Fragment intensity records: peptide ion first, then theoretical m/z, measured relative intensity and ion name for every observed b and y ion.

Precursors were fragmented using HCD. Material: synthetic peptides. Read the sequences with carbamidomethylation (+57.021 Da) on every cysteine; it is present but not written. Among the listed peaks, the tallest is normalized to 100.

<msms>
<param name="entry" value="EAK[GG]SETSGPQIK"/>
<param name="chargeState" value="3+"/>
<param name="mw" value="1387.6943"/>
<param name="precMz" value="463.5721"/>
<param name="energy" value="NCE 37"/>
<mz_values>147.113 201.087 243.158 260.197 271.668 315.184 388.255 443.225 485.308 530.257 542.330 629.362 659.299 730.409 760.347 859.452 946.484</mz_values>
<intensity_values>35 5 29 40 9 3 12 13 90 3 99 100 3 34 1 4 7</intensity_values>
<annotation>"y1" "b2" "y4^2" "y2" "y5^2" "y6^2" "y3" "b3" "y4" "b4" "y5" "y6" "b5" "y7" "b6" "y8" "y9"</annotation>
</msms>

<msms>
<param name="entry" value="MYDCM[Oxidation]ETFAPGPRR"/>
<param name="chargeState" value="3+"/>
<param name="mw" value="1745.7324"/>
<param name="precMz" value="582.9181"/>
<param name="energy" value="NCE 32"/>
<mz_values>175.119 291.677 295.111 327.196 331.220 400.730 410.138 428.273 451.254 485.294 515.775 570.169 589.293 653.384 669.308 717.204 726.822 808.353 1030.543 1177.578</mz_values>
<intensity_values>90 10 99 6 7 6 8 11 22 22 25 5 20 2 53 6 99 100 56 9</intensity_values>
<annotation>"y1" "y5^2" "b2" "y6^2" "y2" "y7^2" "b3" "y3" "y8^2" "y4" "y9^2" "b4" "y10^2" "y6" "y11^2" "b5" "y12^2" "y13^2" "y9" "y10"</annotation>
</msms>

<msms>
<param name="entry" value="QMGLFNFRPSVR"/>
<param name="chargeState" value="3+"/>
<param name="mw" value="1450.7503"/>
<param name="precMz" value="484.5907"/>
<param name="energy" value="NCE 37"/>
<mz_values>175.119 229.640 274.187 307.690 361.219 381.224 438.246 458.272 511.780 568.322 596.833 639.327 662.353</mz_values>
<intensity_values>30 2 2 2 2 8 18 38 72 9 100 1 13</intensity_values>
<annotation>"y1" "y4^2" "y2" "y5^2" "y3" "y6^2" "y7^2" "y4" "y8^2" "y9^2" "y10^2" "b11^2" "y11^2"</annotation>
</msms>

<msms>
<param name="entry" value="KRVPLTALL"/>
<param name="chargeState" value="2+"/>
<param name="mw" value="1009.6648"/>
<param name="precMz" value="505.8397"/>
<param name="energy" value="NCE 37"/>
<mz_values>132.102 245.186 285.203 297.708 348.232 383.750 440.292 481.325 594.409 695.456 766.493 879.577</mz_values>
<intensity_values>25 28 9 6 10 30 3 3 25 20 100 17</intensity_values>
<annotation>"y1" "y2" "b2" "b5^2" "b6^2" "b7^2" "b8^2" "b4" "b5" "b6" "b7" "b8"</annotation>
</msms>

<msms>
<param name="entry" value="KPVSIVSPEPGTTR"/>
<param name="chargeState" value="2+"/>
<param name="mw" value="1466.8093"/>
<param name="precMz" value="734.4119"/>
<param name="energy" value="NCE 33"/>
<mz_values>175.119 226.155 276.167 325.223 412.255 525.340 531.289 624.408 660.331 670.364 711.440 757.384 844.416 937.535 943.484 1056.568 1143.600 1242.669 1339.722</mz_values>
<intensity_values>9 26 2 38 19 34 66 26 4 13 15 66 96 11 100 26 81 36 40</intensity_values>
<annotation>"y1" "b2" "y2" "b3" "b4" "b5" "y5" "b6" "y6" "y13^2" "b7" "y7" "y8" "b9" "y9" "y10" "y11" "y12" "y13"</annotation>
</msms>

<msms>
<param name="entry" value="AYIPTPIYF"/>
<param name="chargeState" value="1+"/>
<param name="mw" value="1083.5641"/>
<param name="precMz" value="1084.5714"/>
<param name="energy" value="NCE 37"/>
<mz_values>166.086 235.108 329.150 348.192 442.234 445.245 539.286 640.334</mz_values>
<intensity_values>6 61 100 6 3 8 23 3</intensity_values>
<annotation>"y1" "b2" "y2" "b3" "y3" "b4" "y4" "y5"</annotation>
</msms>

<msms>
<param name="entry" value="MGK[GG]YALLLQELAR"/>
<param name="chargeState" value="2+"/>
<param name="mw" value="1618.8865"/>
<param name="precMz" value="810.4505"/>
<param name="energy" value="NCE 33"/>
<mz_values>175.119 189.069 246.156 359.240 431.207 488.283 594.270 616.341 665.308 716.420 729.425 744.930 778.392 842.509 891.476 955.594 1004.560 1026.631 1132.618 1189.694 1431.832 1488.853</mz_values>
<intensity_values>10 1 6 6 64 10 20 29 17 7 56 3 15 64 10 69 5 100 2 100 2 4</intensity_values>
<annotation>"y1" "b2" "y2" "y3" "b3" "y4" "b4" "y5" "b5" "y11^2" "y6" "y12^2" "b6" "y7" "b7" "y8" "b8" "y9" "b9" "y10" "y11" "y12"</annotation>
</msms>

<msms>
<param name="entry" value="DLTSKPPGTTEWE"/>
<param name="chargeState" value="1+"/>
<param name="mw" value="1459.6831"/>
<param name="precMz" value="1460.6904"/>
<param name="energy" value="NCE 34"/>
<mz_values>330.166 334.140 642.346 819.352 897.468 916.405 1044.500 1127.558 1131.532</mz_values>
<intensity_values>2 2 5 10 1 100 3 1 1</intensity_values>
<annotation>"b3" "y2" "b6" "y7" "b9" "y8" "y9" "b11" "y10"</annotation>
</msms>

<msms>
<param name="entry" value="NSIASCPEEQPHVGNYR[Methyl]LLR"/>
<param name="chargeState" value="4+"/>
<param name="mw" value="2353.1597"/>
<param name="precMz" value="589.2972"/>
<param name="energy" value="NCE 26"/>
<mz_values>202.082 315.166 386.203 473.235 574.641 619.859 627.984 656.995 680.674 683.889 718.369 748.410 812.931 861.458 941.473 984.989 1020.508</mz_values>
<intensity_values>16 23 6 1 68 17 38 17 27 7 9 6 5 100 4 3 1</intensity_values>
<annotation>"b2" "b3" "b4" "b5" "y14^3" "y10^2" "y15^3" "y16^3" "y17^3" "y11^2" "y18^3" "y12^2" "y13^2" "y14^2" "y15^2" "y16^2" "y17^2"</annotation>
</msms>

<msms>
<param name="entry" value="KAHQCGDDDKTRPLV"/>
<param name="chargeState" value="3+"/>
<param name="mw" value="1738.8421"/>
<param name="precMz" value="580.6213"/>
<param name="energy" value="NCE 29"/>
<mz_values>118.086 200.139 328.223 337.198 357.237 399.172 414.751 456.685 472.264 484.324 578.246 585.372 638.304 702.333 706.820 713.467 770.862 797.336 806.381 811.889 828.494 912.363 1027.390</mz_values>
<intensity_values>12 17 8 13 37 6 100 11 49 8 29 63 22 29 10 13 72 22 68 20 7 42 17</intensity_values>
<annotation>"y1" "b2" "y3" "b3" "y6^2" "b7^2" "y7^2" "b8^2" "y8^2" "y4" "b10^2" "y5" "y11^2" "y12^2" "b12^2" "y6" "y13^2" "b7" "y14^2" "b14^2" "y7" "b8" "b9"</annotation>
</msms>

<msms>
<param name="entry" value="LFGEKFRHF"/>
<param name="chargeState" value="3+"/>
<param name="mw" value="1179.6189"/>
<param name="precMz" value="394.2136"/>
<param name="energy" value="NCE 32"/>
<mz_values>166.086 261.160 303.145 367.708 432.230 459.246 460.741 534.275 606.315 734.410 863.452 920.474</mz_values>
<intensity_values>28 4 23 20 6 33 100 44 85 53 14 35</intensity_values>
<annotation>"y1" "b2" "y2" "y5^2" "y6^2" "y3" "y7^2" "y8^2" "y4" "y5" "y6" "y7"</annotation>
</msms>

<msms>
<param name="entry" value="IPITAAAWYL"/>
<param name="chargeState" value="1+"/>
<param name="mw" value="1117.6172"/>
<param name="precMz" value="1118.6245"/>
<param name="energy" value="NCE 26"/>
<mz_values>211.144 295.165 324.228 425.276 481.245 496.313 567.350 638.387 694.356 795.404 824.466 987.530 1005.540</mz_values>
<intensity_values>8 2 5 10 5 20 43 100 4 5 70 52 6</intensity_values>
<annotation>"b2" "y2" "b3" "b4" "y3" "b5" "b6" "b7" "y6" "y7" "b8" "b9" "y9"</annotation>
</msms>